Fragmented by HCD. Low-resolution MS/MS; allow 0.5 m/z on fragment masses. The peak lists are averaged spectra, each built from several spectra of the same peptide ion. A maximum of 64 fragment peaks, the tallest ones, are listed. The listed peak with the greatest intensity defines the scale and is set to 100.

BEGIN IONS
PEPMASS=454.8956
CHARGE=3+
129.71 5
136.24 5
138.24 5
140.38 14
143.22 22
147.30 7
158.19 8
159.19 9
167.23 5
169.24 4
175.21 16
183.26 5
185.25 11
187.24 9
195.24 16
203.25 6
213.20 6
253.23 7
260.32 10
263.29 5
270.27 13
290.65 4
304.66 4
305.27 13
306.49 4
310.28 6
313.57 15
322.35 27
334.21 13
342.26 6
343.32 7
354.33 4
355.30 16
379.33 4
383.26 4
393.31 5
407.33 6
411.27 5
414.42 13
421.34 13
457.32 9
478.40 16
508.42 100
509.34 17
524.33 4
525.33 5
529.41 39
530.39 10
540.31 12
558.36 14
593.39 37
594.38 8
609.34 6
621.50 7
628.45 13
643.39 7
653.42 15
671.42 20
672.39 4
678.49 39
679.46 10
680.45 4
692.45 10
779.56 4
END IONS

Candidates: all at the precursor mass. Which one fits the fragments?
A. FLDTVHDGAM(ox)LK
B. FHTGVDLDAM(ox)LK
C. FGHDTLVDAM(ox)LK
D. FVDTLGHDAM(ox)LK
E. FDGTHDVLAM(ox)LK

Option C.

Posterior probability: 99%
Peak annotations: 147.30 = y1 | 187.24 = b2-18 | 260.32 = y2 | 342.26 = b3 | 407.33 = y3 | 457.32 = b4 | 478.40 = y4 | 540.31 = b5-18 | 558.36 = b5 | 593.39 = y5 | 594.38 = y5 M+1 | 653.42 = b6-18 | 671.42 = b6 | 672.39 = b6 M+1 | 692.45 = y6